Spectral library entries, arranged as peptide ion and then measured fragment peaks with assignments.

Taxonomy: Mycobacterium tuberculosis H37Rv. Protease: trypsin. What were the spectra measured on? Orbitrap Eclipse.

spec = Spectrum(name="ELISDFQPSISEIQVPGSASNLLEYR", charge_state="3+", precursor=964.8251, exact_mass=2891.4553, moz=[134.065, 134.075, 134.177, 155.081, 175.119, 181.660, 186.123, 187.071, 214.118, 215.139, 242.150, 243.133, 338.183, 356.219, 467.229, 496.240, 514.251, 540.268, 557.295, 558.276, 574.252, 580.307, 592.268, 595.304, 603.811, 609.322, 627.330, 644.364, 648.327, 653.349, 653.844, 693.393, 705.346, 720.320, 728.391, 736.397, 737.909, 755.393, 775.364, 816.398, 833.407, 836.453, 854.460, 870.423, 894.469, 990.521, 1052.541, 1081.500, 1082.506, 1105.552, 1109.558, 1111.546, 1112.555, 1130.568, 1188.615, 1189.590, 1206.613, 1217.602, 1218.616, 1305.680, 1346.641, 1471.773, 1472.779, 1473.790], intensity=[3, 3, 2, 4, 4, 8, 4, 2, 3, 4, 5, 7, 8, 3, 2, 4, 6, 4, 3, 4, 2, 5, 4, 3, 25, 3, 7, 2, 3, 2, 2, 3, 4, 4, 2, 4, 3, 10, 3, 2, 11, 2, 7, 2, 8, 2, 5, 5, 6, 2, 11, 2, 3, 4, 3, 3, 100, 3, 4, 7, 4, 3, 4, 5], assignment=["", "", "", "int. PG", "y1", "", "", "", "", "a2", "int. IQ", "b2", "y2", "b3", "y3", "", "int. PSISE", "b5-H2O", "", "b5", "", "y4", "", "y11-NH3^2", "y11^2", "", "", "", "", "y12^2", "", "y5", "b6", "", "", "", "", "", "", "", "b7", "", "", "", "y7", "", "y9", "", "", "", "y10", "", "b10-H2O", "b10", "y11-H2O", "y11-NH3", "y11", "b11", "", "y12", "b12", "", "", ""])
Est. probability: 0.99

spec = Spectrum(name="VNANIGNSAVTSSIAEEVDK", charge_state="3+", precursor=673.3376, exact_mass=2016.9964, moz=[147.113, 157.133, 173.128, 175.119, 181.662, 185.128, 199.180, 201.123, 217.082, 227.175, 245.075, 246.181, 254.150, 259.091, 261.155, 262.139, 314.173, 330.128, 342.203, 343.208, 357.216, 361.210, 375.226, 474.251, 476.251, 488.309, 573.317, 575.318, 619.292, 690.335, 718.398, 731.403, 745.365, 746.371, 747.369, 803.415, 824.389, 832.443, 857.432, 860.446, 873.422, 874.428, 875.430, 886.450, 890.451, 903.477, 944.488, 973.527, 977.482, 1003.474, 1004.471, 1032.524, 1034.513, 1074.528, 1078.519, 1101.500, 1102.481, 1118.496, 1119.497, 1134.592, 1144.545, 1161.561, 1177.603, 1232.577], intensity=[12, 46, 5, 17, 10, 19, 53, 6, 5, 15, 6, 9, 8, 6, 5, 7, 6, 6, 10, 30, 6, 5, 6, 10, 6, 9, 9, 11, 6, 31, 11, 8, 13, 25, 34, 10, 5, 17, 10, 15, 6, 12, 22, 5, 12, 25, 11, 8, 9, 9, 16, 23, 6, 8, 17, 5, 6, 37, 100, 5, 5, 29, 6, 11], assignment=["y1", "", "", "", "", "", "", "", "", "", "", "", "", "", "", "y2", "", "", "", "", "", "y3", "", "", "", "", "", "", "y5", "y6", "", "", "y15-NH3^2", "", "", "y7", "b9-NH3", "", "", "", "y8-NH3", "", "", "", "y8", "", "", "", "y9", "", "", "", "", "", "y10", "", "", "", "", "", "", "", "y11", ""])
Est. probability: 0.99